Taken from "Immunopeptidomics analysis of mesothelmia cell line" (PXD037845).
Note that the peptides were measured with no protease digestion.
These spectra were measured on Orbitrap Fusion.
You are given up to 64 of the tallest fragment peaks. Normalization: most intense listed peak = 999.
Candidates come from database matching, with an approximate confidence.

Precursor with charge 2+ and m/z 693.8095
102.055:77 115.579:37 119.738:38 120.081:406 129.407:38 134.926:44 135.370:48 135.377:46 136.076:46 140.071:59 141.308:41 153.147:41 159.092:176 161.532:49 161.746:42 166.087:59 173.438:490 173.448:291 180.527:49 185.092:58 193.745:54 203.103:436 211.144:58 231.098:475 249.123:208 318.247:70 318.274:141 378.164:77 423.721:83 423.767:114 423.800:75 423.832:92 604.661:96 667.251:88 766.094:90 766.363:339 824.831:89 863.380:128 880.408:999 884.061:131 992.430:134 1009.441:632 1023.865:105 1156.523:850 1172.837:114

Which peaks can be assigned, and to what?
* 166.09 = y1
* 766.36 = y6
* 880.41 = y7
* 1009.44 = y8
* 1156.52 = y9
* 231.10 = b2
* 378.16 = b3
* 863.38 = y7-17
* 992.43 = y8-17
* 203.10 = a2
* 102.06 = E immonium
* 120.08 = F immonium
* 159.09 = W immonium

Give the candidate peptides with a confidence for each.
TEFENGNRSWF
Confidence in the match: firm, 99%
Runners-up: -

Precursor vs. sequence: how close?
The m/z calculates to 693.8073, so the error is +3.2 ppm.

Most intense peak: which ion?
m/z 880.408 corresponds to y7, i.e. the last 7 residues (NGNRSWF), charge 1+.

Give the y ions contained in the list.
y1, y6, y7, y8 and y9.